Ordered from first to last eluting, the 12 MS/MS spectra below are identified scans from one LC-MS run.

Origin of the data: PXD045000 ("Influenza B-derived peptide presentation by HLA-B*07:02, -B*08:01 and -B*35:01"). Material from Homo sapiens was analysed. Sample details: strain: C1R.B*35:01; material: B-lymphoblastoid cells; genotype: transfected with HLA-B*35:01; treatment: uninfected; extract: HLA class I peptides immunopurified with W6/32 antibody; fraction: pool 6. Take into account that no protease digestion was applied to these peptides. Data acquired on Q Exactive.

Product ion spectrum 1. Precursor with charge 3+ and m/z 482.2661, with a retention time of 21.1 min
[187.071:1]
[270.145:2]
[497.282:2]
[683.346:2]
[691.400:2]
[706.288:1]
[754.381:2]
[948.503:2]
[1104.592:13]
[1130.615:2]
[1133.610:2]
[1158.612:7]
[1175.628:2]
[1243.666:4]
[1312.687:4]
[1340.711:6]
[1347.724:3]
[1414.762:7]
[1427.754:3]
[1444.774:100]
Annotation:
- 270.145: y3
- 497.282: y5
- 683.346: y7
- 691.400: b6
- 754.381: y8
- 948.503: b9
- 1104.592: y11
- 1158.612: b11-17
- 1175.628: b11
- 1243.666: y12-17
- 1312.687: b13-17
- 1340.711: y13-17
- 1444.774: precursor
Candidate: SPRPPRAGEARPGP (0.90)
Modifications: none; Precursor error: +4.8 ppm; Intensity explained: 89%; Species: Homo sapiens

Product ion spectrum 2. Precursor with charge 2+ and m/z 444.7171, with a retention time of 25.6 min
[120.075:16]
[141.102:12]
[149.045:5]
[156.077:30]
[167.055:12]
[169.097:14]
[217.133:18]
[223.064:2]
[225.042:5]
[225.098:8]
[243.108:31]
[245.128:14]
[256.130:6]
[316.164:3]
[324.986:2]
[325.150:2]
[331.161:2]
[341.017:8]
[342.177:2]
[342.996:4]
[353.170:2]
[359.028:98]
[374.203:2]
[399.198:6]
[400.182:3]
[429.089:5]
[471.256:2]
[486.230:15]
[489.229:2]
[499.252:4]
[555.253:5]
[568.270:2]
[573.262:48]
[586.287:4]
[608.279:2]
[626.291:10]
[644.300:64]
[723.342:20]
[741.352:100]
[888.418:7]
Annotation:
- 141.102: int. PA-28
- 156.077: y1
- 169.097: int. PA
- 217.133: a2
- 225.098: y2-18
- 243.108: y2
- 245.128: b2
- 256.130: int. PAS
- 316.164: b3
- 331.161: int. SSGV
- 342.177: y3
- 399.198: y4
- 400.182: int. PASSG
- 486.230: y5
- 499.252: int. PASSGV
- 555.253: y6-18
- 573.262: y6
- 626.291: y7-18
- 644.300: y7
- 723.342: y8-18
- 741.352: y8
- 888.418: precursor
Candidate: FPASSGVSH (0.99)
Modifications: none; Precursor error: +6.7 ppm; Intensity explained: 71%; Species: Homo sapiens

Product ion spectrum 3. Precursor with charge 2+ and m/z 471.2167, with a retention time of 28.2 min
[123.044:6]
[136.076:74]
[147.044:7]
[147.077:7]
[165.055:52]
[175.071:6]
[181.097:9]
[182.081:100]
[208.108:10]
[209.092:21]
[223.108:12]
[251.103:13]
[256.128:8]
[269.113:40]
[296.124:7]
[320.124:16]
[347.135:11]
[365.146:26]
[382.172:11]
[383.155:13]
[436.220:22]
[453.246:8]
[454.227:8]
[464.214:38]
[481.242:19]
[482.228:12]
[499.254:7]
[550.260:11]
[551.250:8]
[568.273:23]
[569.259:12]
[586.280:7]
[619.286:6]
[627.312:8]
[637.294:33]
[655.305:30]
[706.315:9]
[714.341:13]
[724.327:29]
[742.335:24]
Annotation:
- 136.076: imm. Y
- 147.077: int. SS-28
- 175.071: int. SS
- 182.081: y1
- 208.108: b2-18
- 209.092: b2-17
- 251.103: y2-18
- 269.113: y2
- 296.124: b3-17
- 382.172: b4-18
- 383.155: b4-17
- 481.242: b5-18
- 482.228: b5-17
- 499.254: b5
- 568.273: b6-18
- 569.259: b6-17
- 586.280: b6
- 655.305: b7-18
- 742.335: b8-18
Candidate: QPSSVSSSY (0.99)
Modifications: none; Precursor error: +5.4 ppm; Intensity explained: 56%; Species: Homo sapiens

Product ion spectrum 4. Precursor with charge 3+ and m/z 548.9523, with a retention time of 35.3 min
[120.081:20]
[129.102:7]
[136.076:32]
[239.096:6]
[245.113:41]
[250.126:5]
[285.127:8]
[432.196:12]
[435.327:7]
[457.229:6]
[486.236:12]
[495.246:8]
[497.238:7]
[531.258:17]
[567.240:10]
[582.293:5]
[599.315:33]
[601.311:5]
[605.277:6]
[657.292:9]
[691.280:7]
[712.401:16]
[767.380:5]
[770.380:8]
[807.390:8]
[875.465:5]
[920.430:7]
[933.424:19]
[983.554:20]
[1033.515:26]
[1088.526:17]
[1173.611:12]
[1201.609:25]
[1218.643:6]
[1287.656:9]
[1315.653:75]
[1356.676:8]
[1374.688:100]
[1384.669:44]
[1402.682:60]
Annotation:
- 136.076: imm. Y
- 486.236: b4
- 582.293: b5-17
- 599.315: b5
- 657.292: y6
- 712.401: b6
- 770.380: y7
- 875.465: b7
- 933.424: y8
- 1173.611: b10
- 1384.669: y12-18
- 1402.682: y12
Candidate: NKENIIYLANHQST (0.99)
Modifications: none; Precursor error: +5.1 ppm; Intensity explained: 35%; Species: Homo sapiens

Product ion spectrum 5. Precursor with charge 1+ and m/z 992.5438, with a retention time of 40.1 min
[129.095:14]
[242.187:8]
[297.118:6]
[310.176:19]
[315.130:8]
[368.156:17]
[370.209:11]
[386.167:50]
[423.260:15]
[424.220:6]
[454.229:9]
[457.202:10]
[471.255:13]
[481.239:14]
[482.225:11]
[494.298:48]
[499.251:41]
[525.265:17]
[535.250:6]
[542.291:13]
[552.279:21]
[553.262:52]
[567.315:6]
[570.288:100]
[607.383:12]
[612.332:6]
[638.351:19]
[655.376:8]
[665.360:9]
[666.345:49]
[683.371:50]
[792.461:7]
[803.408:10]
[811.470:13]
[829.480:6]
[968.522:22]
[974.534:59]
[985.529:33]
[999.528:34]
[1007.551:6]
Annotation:
- 242.187: int. LK
- 310.176: y2
- 315.130: b3
- 368.156: b4-18
- 370.209: int. ANAI
- 386.167: b4
- 423.260: y3
- 471.255: a5
- 481.239: b5-18
- 482.225: b5-17
- 494.298: y4
- 499.251: b5
- 542.291: a6
- 552.279: b6-18
- 553.262: b6-17
- 570.288: b6
- 607.383: y5
- 655.376: a7
- 665.360: b7-18
- 666.345: b7-17
- 683.371: b7
- 792.461: y7
- 811.470: b8
- 974.534: precursor-18
Candidate: EANAIALKY (0.99)
Modifications: none; Precursor error: +2.7 ppm; Intensity explained: 76%; Species: Homo sapiens

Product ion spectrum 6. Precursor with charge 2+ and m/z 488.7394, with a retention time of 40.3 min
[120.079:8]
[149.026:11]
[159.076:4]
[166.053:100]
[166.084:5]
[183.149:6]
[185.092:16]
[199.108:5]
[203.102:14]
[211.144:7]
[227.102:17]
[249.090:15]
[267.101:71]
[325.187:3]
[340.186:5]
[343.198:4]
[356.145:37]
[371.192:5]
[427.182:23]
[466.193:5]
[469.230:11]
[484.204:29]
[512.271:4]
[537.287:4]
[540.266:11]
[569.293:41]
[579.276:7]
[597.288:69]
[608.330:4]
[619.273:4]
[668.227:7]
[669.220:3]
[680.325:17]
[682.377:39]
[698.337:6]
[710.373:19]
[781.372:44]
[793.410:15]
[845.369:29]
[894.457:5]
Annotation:
- 166.053: y1
- 183.149: a2
- 199.108: int. PE-28
- 203.102: y2-64
- 211.144: b2
- 227.102: int. PE
- 249.090: y2-18
- 267.101: y2
- 340.186: b3
- 343.198: int. AGIT
- 356.145: int. PEE
- 371.192: int. EAGI
- 427.182: int. PEEA
- 469.230: b4
- 484.204: int. PEEAG
- 512.271: a5
- 540.266: b5
- 569.293: a6
- 579.276: b6-18
- 597.288: b6
- 619.273: y6-18
- 682.377: a7
- 710.373: b7
- 793.410: b8-18
- 845.369: y8-18
Candidate: IPEEAGITM[+15.9949] (0.99)
Modifications: oxidation on M9; Precursor error: +6.1 ppm; Intensity explained: 80%; Species: Homo sapiens

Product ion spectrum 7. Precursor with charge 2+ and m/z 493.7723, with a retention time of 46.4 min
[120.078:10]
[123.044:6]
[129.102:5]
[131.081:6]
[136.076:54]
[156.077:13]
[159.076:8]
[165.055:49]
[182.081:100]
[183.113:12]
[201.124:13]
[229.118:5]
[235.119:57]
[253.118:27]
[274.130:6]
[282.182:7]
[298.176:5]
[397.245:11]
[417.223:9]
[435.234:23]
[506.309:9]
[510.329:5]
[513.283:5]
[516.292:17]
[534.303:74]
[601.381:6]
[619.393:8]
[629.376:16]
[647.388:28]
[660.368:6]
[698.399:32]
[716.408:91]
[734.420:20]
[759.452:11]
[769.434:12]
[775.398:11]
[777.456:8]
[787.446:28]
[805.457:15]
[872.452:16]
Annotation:
- 131.081: int. SA-28
- 136.076: imm. Y
- 159.076: int. SA
- 182.081: y1
- 183.113: int. TV-18
- 201.124: int. TV
- 235.119: b2
- 253.118: y2
- 298.176: int. PTV
- 397.245: int. PTVV
- 417.223: b4-18
- 435.234: b4
- 506.309: a5
- 510.329: int. PTVVI
- 516.292: b5-18
- 534.303: b5
- 619.393: a6
- 629.376: b6-18
- 647.388: b6
- 716.408: b7-18
- 734.420: b7
- 777.456: a8
- 787.446: b8-18
- 805.457: b8
Candidate: HPTVVISAY (0.99)
Modifications: none; Precursor error: +6.9 ppm; Intensity explained: 77%; Species: Homo sapiens

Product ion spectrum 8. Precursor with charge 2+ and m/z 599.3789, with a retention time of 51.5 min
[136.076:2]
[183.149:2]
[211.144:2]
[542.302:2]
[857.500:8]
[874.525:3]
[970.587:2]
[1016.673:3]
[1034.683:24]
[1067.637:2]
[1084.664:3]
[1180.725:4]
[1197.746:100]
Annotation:
- 136.076: imm. Y
- 183.149: a2
- 211.144: b2
- 857.500: y7-17
- 874.525: y7
- 970.587: y8-17
- 1016.673: b9
- 1067.637: y9-17
- 1084.664: y9
- 1197.746: precursor
Candidate: LPLPGRLIRY (0.90)
Modifications: none; Precursor error: +3.2 ppm; Intensity explained: 81%; Species: Homo sapiens

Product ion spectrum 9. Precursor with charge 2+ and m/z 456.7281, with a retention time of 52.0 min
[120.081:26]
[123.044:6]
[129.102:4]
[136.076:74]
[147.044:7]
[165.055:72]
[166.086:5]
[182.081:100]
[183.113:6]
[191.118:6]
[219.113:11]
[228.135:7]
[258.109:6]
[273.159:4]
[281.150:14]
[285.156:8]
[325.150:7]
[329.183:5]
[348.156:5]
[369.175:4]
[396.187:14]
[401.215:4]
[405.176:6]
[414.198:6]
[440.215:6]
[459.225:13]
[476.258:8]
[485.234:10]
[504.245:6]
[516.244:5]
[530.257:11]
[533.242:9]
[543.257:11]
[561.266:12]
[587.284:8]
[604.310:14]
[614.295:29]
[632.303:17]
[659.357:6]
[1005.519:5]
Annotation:
- 120.081: imm. F
- 136.076: imm. Y
- 182.081: y1
- 191.118: a2
- 219.113: b2
- 228.135: int. VGA
- 258.109: int. AEG
- 281.150: y2
- 285.156: int. GVGA
- 348.156: b3
- 405.176: b4
- 504.245: b5
- 543.257: b6-18
- 561.266: b6
- 604.310: a7
- 614.295: b7-18
- 632.303: b7
Candidate: FAEGVGAVY (0.99)
Modifications: none; Precursor error: +3.0 ppm; Intensity explained: 61%; Species: Homo sapiens

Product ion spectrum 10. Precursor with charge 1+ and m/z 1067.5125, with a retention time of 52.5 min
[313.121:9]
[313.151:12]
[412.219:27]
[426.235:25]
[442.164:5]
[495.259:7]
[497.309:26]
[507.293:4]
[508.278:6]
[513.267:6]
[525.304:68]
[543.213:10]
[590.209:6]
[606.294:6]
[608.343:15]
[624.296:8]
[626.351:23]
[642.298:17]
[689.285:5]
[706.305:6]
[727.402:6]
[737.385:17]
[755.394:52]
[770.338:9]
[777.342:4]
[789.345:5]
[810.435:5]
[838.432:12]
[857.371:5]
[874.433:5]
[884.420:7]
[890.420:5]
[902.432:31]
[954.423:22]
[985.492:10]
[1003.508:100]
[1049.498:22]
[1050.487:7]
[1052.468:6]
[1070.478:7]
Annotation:
- 313.121: y2
- 313.151: int. PSQ
- 412.219: int. PSQV
- 426.235: b4
- 442.164: y3
- 497.309: a5
- 507.293: b5-18
- 508.278: b5-17
- 513.267: int. PSQVT
- 525.304: b5
- 543.213: y4
- 608.343: b6-18
- 626.351: b6
- 727.402: a7
- 737.385: b7-18
- 755.394: b7
- 770.338: y6
- 838.432: b8-64
- 857.371: y7
- 874.433: a8
- 884.420: b8-18
- 890.420: y8-64
- 902.432: b8
- 954.423: y8
- 1003.508: precursor-64
- 1049.498: precursor-18
- 1050.487: precursor-17
Candidate: LPSQVTEM[+15.9949]F (0.99)
Modifications: oxidation on M8; Precursor error: +4.4 ppm; Intensity explained: 86%; Species: Homo sapiens

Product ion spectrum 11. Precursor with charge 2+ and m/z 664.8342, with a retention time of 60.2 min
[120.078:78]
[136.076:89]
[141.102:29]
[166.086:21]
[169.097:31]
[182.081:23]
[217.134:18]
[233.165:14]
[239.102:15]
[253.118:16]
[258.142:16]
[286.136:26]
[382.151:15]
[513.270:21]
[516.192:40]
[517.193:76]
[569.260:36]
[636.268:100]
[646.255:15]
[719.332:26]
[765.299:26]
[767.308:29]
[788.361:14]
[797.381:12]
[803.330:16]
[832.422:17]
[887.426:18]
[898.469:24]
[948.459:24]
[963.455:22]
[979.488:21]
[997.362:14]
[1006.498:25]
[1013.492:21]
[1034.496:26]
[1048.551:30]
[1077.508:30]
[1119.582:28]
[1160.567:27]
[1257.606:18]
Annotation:
- 120.078: imm. F
- 136.076: imm. Y
- 141.102: a2
- 169.097: b2
- 182.081: y1
- 788.361: b8
- 887.426: b9
- 898.469: y8
- 1006.498: a10
- 1013.492: y9
- 1034.496: b10
- 1160.567: y10
- 1257.606: y11
Candidate: APFDGDGKVFIY (0.99)
Modifications: none; Precursor error: +6.8 ppm; Intensity explained: 37%; Species: Homo sapiens

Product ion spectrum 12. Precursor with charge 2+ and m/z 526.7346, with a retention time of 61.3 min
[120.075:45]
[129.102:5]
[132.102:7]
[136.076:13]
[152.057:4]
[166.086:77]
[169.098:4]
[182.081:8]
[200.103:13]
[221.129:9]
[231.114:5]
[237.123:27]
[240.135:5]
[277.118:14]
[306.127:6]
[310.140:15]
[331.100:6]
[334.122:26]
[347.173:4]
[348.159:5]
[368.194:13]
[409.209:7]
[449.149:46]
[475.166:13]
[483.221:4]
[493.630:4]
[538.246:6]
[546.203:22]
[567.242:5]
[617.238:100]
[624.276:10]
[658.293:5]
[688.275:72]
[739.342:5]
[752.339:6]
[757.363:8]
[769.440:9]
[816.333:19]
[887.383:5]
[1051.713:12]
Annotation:
- 166.086: y1
- 169.098: int. PA
- 200.103: int. AQ
- 237.123: y2
- 240.135: int. PAA
- 306.127: a2
- 334.122: b2
- 347.173: y3-18
- 348.159: y3-17
- 368.194: int. PAAQ
- 449.149: b3
- 546.203: b4
- 617.238: b5
- 624.276: b6-64
- 688.275: b6
- 752.339: b7-64
- 816.333: b7
Candidate: M[+15.9949]WDPAAQAF (0.99)
Modifications: oxidation on M1; Precursor error: +10.8 ppm; Intensity explained: 68%; Species: Homo sapiens